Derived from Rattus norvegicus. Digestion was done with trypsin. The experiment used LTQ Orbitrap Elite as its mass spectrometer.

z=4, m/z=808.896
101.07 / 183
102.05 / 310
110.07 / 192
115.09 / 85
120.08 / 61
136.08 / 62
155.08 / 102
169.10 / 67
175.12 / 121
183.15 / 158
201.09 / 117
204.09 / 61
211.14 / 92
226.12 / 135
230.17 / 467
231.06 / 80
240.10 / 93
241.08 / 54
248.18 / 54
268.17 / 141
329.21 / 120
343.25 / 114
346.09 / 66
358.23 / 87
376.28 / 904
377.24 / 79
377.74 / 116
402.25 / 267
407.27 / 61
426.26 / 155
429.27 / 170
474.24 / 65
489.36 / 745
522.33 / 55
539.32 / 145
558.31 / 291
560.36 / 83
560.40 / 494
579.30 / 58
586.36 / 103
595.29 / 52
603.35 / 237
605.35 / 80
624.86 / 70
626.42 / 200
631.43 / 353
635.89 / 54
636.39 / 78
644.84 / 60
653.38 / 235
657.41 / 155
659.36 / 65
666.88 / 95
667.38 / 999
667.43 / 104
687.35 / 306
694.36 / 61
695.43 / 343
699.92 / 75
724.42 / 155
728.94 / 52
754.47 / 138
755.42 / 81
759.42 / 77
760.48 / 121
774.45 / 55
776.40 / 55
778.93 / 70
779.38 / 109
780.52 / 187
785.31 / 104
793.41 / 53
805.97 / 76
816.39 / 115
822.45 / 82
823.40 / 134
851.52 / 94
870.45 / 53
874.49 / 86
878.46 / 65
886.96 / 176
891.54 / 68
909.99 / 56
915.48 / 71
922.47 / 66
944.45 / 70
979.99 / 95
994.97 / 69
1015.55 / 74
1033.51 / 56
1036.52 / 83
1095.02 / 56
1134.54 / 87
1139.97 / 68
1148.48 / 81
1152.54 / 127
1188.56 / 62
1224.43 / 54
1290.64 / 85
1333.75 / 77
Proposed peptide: (tmt)-FIDK(tmt)DQQPS(ph)GSEGEDDDAEAALK(tmt) (0.60) / (tmt)-FIDK(tmt)DQQPSGS(ph)EGEDDDAEAALK(tmt) (0.35)
Observed mass: 3231.555 Da
Annotated peaks, taking the likeliest candidate: immonium Q (101.07); immonium E (102.05); immonium F (120.08); whole tag (230.17); internal-DDD (346.09); y1+ (376.28); b1+ (377.24); y2+ (489.36); b5++ (539.32); y3+ (560.40); b6++ (603.35); b3+ (605.35); y4+ (631.43); b7++ (667.38); y5+ (760.48); b10-H3PO4++ (778.93); b11-H3PO4++ (822.45); b12-H3PO4++ (886.96); b14-H3PO4++ (979.99); b16-H3PO4++ (1095.02); b17-H3PO4++ (1152.54); b7+ (1333.75)